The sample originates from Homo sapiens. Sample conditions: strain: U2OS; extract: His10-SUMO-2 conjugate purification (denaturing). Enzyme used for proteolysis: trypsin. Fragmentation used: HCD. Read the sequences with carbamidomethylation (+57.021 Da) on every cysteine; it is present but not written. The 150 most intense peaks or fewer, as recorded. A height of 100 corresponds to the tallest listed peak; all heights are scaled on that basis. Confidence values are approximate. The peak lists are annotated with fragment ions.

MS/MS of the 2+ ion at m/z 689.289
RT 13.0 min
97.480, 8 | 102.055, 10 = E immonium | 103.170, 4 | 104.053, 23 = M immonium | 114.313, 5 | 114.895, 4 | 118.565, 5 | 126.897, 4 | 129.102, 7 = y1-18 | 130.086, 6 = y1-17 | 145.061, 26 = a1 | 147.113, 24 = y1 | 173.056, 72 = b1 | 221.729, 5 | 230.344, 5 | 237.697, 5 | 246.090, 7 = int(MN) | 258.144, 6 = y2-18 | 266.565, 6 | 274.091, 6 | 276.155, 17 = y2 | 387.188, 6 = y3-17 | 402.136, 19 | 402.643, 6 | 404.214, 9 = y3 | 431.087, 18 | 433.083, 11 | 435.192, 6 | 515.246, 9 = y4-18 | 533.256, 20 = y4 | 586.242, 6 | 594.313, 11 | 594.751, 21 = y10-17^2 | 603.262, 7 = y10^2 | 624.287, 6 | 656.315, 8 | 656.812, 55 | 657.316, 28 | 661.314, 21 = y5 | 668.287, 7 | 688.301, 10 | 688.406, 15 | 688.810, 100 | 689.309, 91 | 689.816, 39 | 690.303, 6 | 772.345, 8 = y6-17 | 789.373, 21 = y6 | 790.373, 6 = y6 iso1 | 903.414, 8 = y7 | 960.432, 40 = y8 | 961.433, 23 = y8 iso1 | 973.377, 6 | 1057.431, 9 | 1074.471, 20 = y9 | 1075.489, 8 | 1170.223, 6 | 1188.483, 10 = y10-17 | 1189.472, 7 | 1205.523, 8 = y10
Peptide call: [Carbamyl]-EMNGNQQEQEK
Confidence: very strong
Modified residues: carbamylation on the N-terminus
Backbone bonds with an ion: 10 of 10
Species: Homo sapiens
Order not fixed by the main ion series: none